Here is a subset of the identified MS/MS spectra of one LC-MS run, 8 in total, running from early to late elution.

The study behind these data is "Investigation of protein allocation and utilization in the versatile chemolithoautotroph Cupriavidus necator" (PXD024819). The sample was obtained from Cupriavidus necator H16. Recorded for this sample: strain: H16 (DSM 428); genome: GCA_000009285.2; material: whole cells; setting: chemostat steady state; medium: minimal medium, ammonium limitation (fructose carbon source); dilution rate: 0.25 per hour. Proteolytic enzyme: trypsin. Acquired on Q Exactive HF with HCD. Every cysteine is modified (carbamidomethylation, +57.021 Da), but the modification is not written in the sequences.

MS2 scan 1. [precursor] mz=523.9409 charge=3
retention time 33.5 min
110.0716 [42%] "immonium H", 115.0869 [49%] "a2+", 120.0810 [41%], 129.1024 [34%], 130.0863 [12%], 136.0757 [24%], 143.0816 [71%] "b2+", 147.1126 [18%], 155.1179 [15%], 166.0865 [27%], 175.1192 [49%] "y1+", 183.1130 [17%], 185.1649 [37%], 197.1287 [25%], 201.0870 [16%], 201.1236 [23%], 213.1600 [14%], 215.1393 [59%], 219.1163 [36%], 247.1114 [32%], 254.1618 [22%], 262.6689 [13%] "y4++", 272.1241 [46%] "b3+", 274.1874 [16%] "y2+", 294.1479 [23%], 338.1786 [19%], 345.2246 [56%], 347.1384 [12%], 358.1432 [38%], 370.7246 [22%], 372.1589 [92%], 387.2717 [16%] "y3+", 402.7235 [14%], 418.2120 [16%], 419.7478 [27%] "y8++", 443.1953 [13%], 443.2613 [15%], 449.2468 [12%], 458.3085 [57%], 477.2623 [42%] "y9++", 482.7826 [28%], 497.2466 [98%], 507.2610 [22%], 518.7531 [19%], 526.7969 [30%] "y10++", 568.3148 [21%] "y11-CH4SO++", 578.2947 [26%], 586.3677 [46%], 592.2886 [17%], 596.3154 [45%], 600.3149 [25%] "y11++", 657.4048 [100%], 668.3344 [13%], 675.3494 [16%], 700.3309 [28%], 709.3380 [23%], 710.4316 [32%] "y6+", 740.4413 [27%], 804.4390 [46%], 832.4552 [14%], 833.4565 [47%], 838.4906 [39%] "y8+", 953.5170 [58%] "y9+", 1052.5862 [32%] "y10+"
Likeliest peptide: AAEVM(ox)VDGASVHLVR [very strong, 99%]
Precursor error: +1.8 ppm | Share of listed intensity explained: 29% | Protein's organism: Cupriavidus necator | Order taken from the database: G8-A9, S10-V11
Probable second peptide in the scan: EIM(ox)AQLGIR/2 at m/z 523.79, with y3+ 345.2246, y4+ 458.3085, y5+ 586.3677, y6+ 657.4048, y7+ 804.4390

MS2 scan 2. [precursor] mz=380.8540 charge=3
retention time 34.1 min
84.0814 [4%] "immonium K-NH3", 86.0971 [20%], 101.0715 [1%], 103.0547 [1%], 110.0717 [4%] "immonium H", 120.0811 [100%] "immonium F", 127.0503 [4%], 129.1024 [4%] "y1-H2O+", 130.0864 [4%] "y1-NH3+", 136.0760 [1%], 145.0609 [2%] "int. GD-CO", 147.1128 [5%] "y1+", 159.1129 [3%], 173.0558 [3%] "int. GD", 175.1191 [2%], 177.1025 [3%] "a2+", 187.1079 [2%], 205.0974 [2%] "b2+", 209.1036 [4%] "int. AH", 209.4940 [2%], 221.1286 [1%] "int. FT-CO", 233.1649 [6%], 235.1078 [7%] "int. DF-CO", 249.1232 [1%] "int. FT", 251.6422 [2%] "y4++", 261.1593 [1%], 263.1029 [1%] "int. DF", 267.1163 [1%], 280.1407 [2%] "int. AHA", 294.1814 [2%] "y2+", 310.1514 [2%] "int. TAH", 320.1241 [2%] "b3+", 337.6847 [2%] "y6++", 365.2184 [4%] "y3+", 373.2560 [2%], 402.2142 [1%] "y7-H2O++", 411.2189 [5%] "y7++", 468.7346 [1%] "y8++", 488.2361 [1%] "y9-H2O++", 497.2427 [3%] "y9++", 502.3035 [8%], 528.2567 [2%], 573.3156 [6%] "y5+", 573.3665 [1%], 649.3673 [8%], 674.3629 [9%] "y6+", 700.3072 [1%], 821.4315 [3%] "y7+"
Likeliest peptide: FGDFTAHAFK [very strong, 99%]
Precursor error: +0.2 ppm | Share of listed intensity explained: 74% | Protein's organism: Cupriavidus necator | Order taken from the database: none

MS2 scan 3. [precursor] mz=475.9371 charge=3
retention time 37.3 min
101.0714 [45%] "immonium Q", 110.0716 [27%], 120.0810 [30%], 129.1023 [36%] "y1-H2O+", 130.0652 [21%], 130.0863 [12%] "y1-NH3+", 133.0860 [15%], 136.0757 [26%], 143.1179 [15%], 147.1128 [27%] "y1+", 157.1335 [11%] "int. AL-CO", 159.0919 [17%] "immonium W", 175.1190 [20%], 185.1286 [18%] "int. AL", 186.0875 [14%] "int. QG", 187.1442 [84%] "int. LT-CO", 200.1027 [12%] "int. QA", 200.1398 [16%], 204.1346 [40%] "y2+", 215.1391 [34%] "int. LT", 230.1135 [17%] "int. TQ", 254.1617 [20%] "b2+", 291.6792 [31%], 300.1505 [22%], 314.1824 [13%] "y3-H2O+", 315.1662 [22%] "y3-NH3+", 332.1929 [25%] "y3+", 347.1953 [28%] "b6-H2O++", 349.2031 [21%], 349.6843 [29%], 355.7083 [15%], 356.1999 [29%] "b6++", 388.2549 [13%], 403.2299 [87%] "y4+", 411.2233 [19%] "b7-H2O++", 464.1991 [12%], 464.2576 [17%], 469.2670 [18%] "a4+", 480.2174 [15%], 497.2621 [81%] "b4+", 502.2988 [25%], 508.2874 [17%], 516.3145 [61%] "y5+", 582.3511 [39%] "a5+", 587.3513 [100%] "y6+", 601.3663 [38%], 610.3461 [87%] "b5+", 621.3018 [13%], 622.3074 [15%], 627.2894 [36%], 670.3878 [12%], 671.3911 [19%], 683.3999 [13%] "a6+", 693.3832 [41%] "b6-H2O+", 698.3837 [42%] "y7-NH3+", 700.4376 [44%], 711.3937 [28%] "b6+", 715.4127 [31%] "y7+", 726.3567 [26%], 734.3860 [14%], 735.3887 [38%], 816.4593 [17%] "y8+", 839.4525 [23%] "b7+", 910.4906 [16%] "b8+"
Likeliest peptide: RPGWLTQALAQGK [very strong, 99%]
Precursor error: +0.4 ppm | Share of listed intensity explained: 65% | Protein's organism: Cupriavidus necator | Order taken from the database: R1-P2, G3-W4
Probable second peptide in the scan: IDHNFVVVNAGLK/3 at m/z 475.93, with y4+ 388.2549, b4+ 480.2174, y5+ 502.2988, y6+ 601.3663, b5+ 627.2894, y7+ 700.4376, b6+ 726.3567

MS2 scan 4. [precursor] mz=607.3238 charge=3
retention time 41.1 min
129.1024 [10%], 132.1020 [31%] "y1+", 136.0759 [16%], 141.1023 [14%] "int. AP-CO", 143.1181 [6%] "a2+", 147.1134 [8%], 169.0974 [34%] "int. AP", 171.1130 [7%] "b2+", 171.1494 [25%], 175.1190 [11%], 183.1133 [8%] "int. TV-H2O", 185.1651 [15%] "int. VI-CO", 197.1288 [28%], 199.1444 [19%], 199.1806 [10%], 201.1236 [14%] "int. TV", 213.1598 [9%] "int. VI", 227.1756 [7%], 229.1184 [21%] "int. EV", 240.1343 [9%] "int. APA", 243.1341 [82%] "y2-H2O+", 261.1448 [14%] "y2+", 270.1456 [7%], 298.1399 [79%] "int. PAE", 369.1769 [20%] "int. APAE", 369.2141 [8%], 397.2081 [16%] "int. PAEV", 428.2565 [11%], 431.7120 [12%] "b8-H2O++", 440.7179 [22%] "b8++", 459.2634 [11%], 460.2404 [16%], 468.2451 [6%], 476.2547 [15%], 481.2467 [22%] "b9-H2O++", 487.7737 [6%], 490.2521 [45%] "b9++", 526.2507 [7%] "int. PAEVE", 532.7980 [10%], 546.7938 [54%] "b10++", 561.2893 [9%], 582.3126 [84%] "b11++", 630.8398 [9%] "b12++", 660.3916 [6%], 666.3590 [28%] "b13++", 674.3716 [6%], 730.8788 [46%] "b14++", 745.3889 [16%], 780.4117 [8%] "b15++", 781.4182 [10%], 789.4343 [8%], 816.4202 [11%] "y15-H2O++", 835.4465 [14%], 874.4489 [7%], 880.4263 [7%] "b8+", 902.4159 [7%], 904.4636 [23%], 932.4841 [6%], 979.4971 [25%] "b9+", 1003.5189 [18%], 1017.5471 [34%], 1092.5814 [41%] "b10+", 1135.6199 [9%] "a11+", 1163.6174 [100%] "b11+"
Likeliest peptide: VAERHDATVIAPAEVEL [very strong, 99%]
Precursor error: +1.1 ppm | Share of listed intensity explained: 70% | Protein's organism: Cupriavidus necator | Order taken from the database: V1-A2, E3-T8
Probable second peptide in the scan: IFSRPAYIEALTPSEK/3 at m/z 608.00, with y1+ 147.1134, y4+ 460.2404, y5+ 561.2893, y6+ 674.3716, b7+ 835.4465, y8+ 874.4489

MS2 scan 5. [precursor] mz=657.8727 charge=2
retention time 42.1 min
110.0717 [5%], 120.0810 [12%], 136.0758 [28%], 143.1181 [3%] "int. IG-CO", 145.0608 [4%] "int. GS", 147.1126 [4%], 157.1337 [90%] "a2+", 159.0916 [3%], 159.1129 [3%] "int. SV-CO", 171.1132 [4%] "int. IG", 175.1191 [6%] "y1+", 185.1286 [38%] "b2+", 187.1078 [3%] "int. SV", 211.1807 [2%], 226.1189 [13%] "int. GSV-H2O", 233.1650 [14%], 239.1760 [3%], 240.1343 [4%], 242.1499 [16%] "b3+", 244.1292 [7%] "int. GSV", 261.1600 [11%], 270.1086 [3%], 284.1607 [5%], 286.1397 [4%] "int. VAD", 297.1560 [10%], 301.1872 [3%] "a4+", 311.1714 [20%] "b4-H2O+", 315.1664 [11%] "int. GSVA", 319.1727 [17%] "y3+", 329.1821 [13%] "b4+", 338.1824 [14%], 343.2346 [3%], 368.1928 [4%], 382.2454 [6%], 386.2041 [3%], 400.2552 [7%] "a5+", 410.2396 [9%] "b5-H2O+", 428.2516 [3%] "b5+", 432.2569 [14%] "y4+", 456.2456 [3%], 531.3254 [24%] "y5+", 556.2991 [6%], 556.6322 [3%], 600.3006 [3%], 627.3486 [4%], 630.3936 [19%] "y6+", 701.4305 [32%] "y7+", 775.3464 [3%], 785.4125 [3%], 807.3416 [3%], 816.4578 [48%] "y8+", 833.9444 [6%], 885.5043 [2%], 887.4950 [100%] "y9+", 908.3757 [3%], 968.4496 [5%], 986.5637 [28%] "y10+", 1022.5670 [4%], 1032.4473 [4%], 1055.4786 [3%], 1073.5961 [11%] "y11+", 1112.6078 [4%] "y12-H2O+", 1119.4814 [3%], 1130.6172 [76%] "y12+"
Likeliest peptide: AIGSVADAVVIGSR [very strong, 99%]
Precursor error: +0.4 ppm | Share of listed intensity explained: 77% | Protein's organism: Cupriavidus necator | Order taken from the database: A1-I2, G12-S13

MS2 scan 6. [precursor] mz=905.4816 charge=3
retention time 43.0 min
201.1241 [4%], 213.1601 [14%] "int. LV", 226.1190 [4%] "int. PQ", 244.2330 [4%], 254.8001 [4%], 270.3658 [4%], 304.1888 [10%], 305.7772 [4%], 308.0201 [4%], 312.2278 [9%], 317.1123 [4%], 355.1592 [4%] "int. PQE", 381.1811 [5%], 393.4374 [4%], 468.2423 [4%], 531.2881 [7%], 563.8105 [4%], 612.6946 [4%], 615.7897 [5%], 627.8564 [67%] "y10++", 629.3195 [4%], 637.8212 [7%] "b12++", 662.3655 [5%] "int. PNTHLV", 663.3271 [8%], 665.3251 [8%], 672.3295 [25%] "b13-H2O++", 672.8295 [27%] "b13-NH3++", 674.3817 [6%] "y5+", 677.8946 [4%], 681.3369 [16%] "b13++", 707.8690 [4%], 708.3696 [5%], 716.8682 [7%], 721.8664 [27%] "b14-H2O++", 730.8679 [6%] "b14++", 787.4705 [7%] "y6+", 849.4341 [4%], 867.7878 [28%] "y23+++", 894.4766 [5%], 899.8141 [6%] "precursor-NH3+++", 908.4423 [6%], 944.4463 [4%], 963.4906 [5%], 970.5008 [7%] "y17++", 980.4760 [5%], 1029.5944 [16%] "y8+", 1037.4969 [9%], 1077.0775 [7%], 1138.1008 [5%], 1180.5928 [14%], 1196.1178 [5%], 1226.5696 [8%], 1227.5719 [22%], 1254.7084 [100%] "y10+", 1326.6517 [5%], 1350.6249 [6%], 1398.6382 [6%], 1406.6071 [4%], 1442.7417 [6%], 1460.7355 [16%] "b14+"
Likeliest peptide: IPNTHLVMHGSSSVPQELLEEIRK [strong, 90%]
Precursor error: +0.3 ppm | Share of listed intensity explained: 61% | Protein's organism: Cupriavidus necator | Order taken from the database: P2-V7, M8-S12, P15-Q16, E17-L18, E20-K24

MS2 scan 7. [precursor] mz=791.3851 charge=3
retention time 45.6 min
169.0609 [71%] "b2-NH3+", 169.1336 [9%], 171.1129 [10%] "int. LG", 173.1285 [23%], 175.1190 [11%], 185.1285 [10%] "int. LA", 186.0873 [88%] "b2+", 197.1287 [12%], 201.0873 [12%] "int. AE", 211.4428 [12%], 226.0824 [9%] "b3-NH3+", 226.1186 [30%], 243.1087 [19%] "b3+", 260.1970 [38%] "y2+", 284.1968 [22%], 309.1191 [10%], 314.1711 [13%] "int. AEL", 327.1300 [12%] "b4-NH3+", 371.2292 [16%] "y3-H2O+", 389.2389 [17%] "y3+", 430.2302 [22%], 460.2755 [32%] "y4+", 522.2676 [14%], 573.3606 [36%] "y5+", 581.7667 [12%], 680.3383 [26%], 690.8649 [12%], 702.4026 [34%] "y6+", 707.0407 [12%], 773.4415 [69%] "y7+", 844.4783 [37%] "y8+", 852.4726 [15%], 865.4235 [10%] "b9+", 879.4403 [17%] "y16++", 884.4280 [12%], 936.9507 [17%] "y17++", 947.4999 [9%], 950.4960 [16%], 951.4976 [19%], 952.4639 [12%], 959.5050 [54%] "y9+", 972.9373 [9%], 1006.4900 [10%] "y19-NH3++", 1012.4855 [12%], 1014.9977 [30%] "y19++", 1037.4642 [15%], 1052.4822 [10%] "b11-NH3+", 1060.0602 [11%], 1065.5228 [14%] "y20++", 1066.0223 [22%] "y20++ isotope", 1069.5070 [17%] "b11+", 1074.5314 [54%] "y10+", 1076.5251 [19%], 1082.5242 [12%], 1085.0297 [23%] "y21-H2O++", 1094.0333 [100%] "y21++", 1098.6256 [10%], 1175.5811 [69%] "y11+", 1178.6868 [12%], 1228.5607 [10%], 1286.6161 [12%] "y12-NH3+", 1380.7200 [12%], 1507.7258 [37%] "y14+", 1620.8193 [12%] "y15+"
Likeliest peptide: GQGTGVDHLGFQTDDAAELAELK [very strong, 99%]
Precursor error: +1.8 ppm | Share of listed intensity explained: 71% | Protein's organism: Cupriavidus necator | Order taken from the database: G1-Q2, G5-V6, G10-F11, L22-K23

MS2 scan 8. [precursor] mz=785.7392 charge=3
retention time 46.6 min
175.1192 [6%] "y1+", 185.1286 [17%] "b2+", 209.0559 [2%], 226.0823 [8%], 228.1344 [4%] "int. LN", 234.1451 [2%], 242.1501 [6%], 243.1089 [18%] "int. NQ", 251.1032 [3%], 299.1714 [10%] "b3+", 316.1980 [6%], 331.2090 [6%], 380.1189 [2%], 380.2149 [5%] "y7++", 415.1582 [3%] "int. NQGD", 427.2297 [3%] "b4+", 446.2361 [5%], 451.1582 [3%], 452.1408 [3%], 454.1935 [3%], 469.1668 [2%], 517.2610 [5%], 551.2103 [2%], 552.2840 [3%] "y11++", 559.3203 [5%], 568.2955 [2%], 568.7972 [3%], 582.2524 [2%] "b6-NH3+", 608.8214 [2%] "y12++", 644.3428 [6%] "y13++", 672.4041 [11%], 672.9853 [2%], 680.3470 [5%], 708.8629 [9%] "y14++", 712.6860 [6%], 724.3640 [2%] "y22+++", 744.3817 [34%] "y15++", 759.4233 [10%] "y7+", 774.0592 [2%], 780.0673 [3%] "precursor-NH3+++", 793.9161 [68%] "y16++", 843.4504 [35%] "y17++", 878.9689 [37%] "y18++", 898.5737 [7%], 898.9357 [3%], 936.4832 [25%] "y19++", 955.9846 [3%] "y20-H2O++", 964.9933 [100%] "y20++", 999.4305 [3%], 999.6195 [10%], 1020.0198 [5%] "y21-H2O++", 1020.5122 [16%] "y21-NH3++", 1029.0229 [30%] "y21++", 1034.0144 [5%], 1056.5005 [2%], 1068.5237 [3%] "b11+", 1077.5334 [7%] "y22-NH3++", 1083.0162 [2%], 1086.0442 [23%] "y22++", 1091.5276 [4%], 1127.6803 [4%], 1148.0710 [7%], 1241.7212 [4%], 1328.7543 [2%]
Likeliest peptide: ALNQGDAVVAEALAASDAAQASRR [very strong, 99%]
Precursor error: +0.8 ppm | Share of listed intensity explained: 77% | Protein's organism: Cupriavidus necator | Order taken from the database: A1-L2, A14-D17, A18-R23